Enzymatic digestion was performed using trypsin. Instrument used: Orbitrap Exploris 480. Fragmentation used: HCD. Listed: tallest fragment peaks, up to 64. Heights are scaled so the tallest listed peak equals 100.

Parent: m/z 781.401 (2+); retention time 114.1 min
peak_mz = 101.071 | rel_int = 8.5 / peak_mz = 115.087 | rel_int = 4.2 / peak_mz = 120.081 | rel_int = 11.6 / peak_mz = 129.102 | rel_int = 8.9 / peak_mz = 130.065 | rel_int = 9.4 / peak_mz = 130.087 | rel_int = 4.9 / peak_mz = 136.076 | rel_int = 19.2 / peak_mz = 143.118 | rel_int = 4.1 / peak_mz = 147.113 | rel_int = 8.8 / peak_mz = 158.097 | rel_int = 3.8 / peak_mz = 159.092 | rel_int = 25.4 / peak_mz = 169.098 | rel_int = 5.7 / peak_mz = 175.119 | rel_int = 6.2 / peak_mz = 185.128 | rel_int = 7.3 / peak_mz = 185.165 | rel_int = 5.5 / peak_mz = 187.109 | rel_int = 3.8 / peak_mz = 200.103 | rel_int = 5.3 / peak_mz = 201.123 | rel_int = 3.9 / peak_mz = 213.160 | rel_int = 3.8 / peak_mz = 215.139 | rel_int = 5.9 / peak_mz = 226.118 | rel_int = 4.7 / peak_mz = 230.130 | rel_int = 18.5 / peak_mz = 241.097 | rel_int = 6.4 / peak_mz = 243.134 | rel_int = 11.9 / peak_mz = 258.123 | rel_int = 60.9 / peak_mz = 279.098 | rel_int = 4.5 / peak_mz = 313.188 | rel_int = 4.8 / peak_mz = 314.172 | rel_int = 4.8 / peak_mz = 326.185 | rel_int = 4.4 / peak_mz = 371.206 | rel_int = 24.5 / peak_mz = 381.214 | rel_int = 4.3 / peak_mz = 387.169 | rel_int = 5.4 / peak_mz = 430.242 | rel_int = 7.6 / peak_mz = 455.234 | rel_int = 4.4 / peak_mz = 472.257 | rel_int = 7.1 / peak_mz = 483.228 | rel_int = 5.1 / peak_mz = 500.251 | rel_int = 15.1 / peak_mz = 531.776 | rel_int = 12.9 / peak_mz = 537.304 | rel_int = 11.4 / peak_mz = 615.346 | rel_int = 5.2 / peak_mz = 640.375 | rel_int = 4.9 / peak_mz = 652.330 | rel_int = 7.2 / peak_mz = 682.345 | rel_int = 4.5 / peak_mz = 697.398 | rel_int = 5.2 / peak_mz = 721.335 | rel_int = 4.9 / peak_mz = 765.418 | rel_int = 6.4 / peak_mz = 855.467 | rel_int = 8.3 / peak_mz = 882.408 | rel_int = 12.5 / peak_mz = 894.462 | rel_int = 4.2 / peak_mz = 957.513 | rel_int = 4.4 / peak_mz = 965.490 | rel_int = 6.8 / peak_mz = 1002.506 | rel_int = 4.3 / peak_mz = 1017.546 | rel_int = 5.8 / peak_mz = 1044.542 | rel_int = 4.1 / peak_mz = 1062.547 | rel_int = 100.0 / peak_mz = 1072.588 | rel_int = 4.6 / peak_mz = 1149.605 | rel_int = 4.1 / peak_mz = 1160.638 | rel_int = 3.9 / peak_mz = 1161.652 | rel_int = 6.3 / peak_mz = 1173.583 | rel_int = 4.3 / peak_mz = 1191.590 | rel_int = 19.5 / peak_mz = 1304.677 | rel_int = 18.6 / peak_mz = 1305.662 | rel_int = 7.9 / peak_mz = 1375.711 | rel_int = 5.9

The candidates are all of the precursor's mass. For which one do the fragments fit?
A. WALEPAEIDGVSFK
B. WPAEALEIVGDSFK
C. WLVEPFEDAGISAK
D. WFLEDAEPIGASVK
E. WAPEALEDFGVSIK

It's A: WALEPAEIDGVSFK. How many b and y ions does each candidate match? 15 for A, 6 for B, 2 for C, 2 for D and 6 for E.

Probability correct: 99%
Ions assigned: 1062.55 -> y10; 258.12 -> b2; 159.09 -> imm(W); 371.21 -> b3; 1191.59 -> y11; 1304.68 -> y12; 230.13 -> a2; 500.25 -> b4; 531.78 -> y10^2; 243.13 -> internal-LE; 120.08 -> imm(F); 537.30 -> y5; 129.10 -> y1-18; 147.11 -> y1; 185.13 -> internal-AL; 652.33 -> y6; 472.26 -> a4; 965.49 -> y9; 765.42 -> y7; 1375.71 -> y13; 215.14 -> internal-LE-28; 169.10 -> internal-PA; 130.09 -> y1-17; 314.17 -> internal-ALE; 381.21 -> y3; 1173.58 -> y11-18; 894.46 -> y8; 1044.54 -> y10-18; 187.11 -> internal-VS